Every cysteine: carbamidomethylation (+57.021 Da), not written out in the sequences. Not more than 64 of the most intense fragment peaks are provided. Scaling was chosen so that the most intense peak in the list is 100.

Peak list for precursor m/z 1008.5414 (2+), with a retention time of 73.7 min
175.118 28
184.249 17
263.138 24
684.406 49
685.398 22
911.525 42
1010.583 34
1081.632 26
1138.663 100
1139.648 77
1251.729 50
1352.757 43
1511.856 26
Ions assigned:
175.118 → y1
263.138 → b2
684.406 → y6
911.525 → y8
1010.583 → y9
1081.632 → y10
1138.663 → y11
1251.729 → y12
Proposed peptides:
- YVNEGTTLGAVNLPEVALR: 90%
Modifications: none
Formula: C89H146N24O29
Theoretical neutral mass: 2015.0688 Da
Precursor error: -0.3 ppm
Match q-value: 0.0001
Protein: Phosphoglycerate dehydrogenase (ASPBRDRAFT_184765, A0A1L9UB71)
Location: 375-393
Observed mass: 2015.068 Da
Order not shown by the fragments: Y1-V2, N3-T7, N12-L13, P14-L18

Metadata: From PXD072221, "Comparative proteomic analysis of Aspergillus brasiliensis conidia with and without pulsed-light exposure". Organism: Aspergillus brasiliensis CBS 101740. The sample: strain: CBS 101740; material: conidia; treatment: untreated control; dose: 0 J/cm2. Proteins were cut into peptides with trypsin. These spectra were measured on Q Exactive HF.